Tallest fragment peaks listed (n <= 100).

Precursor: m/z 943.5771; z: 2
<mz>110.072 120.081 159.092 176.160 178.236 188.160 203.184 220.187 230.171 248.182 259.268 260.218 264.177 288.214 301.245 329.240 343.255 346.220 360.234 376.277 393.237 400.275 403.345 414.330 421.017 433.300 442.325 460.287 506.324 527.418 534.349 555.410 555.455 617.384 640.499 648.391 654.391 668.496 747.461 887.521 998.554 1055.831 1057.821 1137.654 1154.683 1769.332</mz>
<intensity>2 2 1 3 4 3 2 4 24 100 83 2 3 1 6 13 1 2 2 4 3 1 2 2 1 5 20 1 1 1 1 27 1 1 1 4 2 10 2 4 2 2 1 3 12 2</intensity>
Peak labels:
mz,ion
555.410,b3
230.171,tag ion
442.325,b2
329.240,b1
1154.683,y10-CH4SO
668.496,b4
301.245,a1
433.300,y2
887.521,y7-CH4SO
376.277,y1
648.391,y4
414.330,a2
747.461,y5
534.349,y3
640.499,a4
527.418,a3
Proposed peptide: (tmt)-VILIPGIGM(ox)VNTGK(tmt) (prob. 99%)
Mods: a TMT 6/10/11-plex tag on the N-terminus, oxidation on M9 and a TMT 6/10/11-plex tag on K14
Error: -4.2 ppm
Cleavages seen: 9 of 13
From protein: Uncharacterized oxidoreductase YuxG (yuxG, P40747)
Protein positions: 354-367
Neutral mass: 1885.140 Da
Order not shown by the fragments: P5-M9

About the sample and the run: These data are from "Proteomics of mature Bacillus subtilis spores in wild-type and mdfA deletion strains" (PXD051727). Sample origin: Bacillus subtilis PY79. Sample conditions: strain: PY79; material: mature spores; extract: high pH reversed-phase peptide fraction; fraction: 8. Proteins were digested with trypsin. Mass spectrometer: Orbitrap Fusion.